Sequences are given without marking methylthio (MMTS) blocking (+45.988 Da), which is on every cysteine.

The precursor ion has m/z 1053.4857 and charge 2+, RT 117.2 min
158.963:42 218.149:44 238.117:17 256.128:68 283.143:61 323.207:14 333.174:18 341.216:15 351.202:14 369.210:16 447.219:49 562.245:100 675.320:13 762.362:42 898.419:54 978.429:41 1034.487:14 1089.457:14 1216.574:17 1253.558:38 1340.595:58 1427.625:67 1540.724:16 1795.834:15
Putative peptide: FYPGTLSSFQTDSIN[Deamidated]NDAK
How sure: 90%
Also possible: FYPGTLSSFQTDSINN[Deamidated]DAK - 5%
Modified residues: deamidation on N15; Elemental formula: C93H136N22O34; Theoretical neutral mass: 2104.9589 Da; Share of listed intensity explained: 85%; Backbone bonds with an ion: 11 of 18; From protein: Pheromone alpha factor receptor (STE2, D6VTK4); Protein's organism: Saccharomyces cerevisiae; Neutral mass: 2104.957 Da; Residues the ladder does not order: F1-Y2, P3-T5, F9-Q10, T11-D12, S13-I14, A18-K19
Fragment ions (best match): 562.245 is y5; 256.128 is PGT internal; 1427.625 is y13; 283.143 is a2; 1340.595 is y12; 898.419 is y17++; 447.219 is y4; 218.149 is y2; 762.362 is y7; 978.429 is y9; 1253.558 is y11; 333.174 is y3; 238.117 is PGT-H2O internal; 369.210 is PGTL internal; 1540.724 is y14; 1795.834 is y17; 1089.457 is y10-NH3

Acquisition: Source species: Saccharomyces cerevisiae. Sample conditions: material: whole cell lysate, affinity pulldown eluate; medium: YPD; time: mid-exponential phase. Proteolysis was carried out with trypsin. Data were collected on Q Exactive.